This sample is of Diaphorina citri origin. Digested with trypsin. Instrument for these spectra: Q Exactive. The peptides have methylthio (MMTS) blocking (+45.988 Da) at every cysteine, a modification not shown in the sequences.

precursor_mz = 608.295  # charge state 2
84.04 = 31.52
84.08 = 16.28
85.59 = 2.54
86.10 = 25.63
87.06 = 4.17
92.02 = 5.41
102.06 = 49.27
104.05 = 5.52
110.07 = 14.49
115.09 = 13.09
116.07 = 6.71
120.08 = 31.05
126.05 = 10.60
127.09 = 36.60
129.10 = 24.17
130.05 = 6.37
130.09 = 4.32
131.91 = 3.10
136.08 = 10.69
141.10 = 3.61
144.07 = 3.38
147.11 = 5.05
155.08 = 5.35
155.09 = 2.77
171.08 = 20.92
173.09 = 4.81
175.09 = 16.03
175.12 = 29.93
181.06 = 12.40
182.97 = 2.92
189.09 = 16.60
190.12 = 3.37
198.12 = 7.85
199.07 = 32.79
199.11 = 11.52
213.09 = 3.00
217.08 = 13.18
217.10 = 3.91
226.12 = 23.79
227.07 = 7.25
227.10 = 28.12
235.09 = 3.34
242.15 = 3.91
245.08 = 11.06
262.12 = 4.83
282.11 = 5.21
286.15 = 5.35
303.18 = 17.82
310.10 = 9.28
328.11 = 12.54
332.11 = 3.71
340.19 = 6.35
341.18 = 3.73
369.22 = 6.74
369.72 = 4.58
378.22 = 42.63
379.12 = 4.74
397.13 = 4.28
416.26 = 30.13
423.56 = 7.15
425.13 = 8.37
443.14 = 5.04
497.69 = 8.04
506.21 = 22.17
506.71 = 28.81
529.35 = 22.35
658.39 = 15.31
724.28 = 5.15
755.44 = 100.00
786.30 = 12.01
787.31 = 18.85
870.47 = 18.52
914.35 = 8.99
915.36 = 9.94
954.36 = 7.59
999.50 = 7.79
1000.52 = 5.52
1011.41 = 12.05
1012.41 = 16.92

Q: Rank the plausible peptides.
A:
- ESEDPELLQR | 99%

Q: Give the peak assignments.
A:
ion	m/z
y1	175.12
y2	303.18
y3	416.26
y4	529.35
y5	658.39
y6	755.44
y6^2	378.22
y7	870.47
y8	999.50
b2	217.08
y2-NH3	286.15
y6-H2O^2	369.22
b2-H2O	199.07
b3-H2O	328.11
b4-H2O	443.14
a1	102.06
a2	189.09
int. PE-CO	199.11
int. DP	213.09
int. ED-H2O	227.07
int. PE	227.10
int. LQ	242.15
int. ED	245.08
int. SED	332.11
int. PEL	340.19
immonium E-H2O	84.04
immonium L/I	86.10